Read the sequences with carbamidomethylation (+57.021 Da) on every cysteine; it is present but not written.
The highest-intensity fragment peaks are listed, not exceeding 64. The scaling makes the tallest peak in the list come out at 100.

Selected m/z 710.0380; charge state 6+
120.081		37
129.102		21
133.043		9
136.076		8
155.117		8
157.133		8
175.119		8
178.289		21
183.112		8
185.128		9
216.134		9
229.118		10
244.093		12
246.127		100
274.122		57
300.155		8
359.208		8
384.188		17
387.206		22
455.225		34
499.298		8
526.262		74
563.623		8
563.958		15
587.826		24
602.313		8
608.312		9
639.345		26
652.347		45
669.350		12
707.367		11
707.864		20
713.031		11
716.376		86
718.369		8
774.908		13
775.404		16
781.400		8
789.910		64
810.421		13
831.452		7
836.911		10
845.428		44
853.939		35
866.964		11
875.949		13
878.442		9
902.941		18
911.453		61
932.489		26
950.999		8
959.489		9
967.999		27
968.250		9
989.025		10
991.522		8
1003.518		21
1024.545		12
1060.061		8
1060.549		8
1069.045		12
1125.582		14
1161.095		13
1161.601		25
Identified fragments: y1 +R at 175.119, y4 +PNI at 499.298, y9++ at 587.826, y10++ +E at 652.347, y11++ +Q at 716.376, y12++ +F at 789.910, y13++ +Q at 853.939, y17++ at 1060.061, b2 +CL at 274.122, b3 +I at 387.206, b16++ at 911.453, b17++ +L at 967.999, b18++ +A at 1003.518, b18+++ at 669.350, b19++ +M at 1069.045, b19+++ at 713.031, b20++ +L at 1125.582, b21++ +A at 1161.095, y11-H2O++ at 707.367, y11-NH3++ at 707.864, y12-NH3++ at 781.400, y13-NH3++ at 845.428, b16-NH3++ at 902.941, b17-NH3++ at 959.489, a1 at 133.043, a2 at 246.127, a3 at 359.208, internal-IA-CO at 157.133, internal-IA at 185.128, internal-SK at 216.134, internal-LD at 229.118, internal-DQ at 244.093, internal-IAD at 300.155, immonium F at 120.081, immonium Y at 136.076, b21++ 13C at 1161.601
Top hit: CLIADFSKPEAPLEIHLAMLALDQFQENYNRKPNIR - fairly high, 90%
Modified residues: only the fixed ones; Chemical formula: C190H300N52O55S2; Mass error: +2.9 ppm; Intensity explained: 67%; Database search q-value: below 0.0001; Source protein: Ubiquitin-like modifier-activating enzyme 6 (Uba6, Q8C7R4); Observed mass: 4254.184 Da

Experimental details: The sample was prepared from Mus musculus. Experimental condition: material: chromatoid body from testis; genotype: Smg6 germ-cell conditional knockout (Ngn3-Cre); extract: DDX4 immunoprecipitation (chromatoid body isolation). For digestion, trypsin was used. The spectra come from LTQ Orbitrap Elite, and fragmentation was by HCD.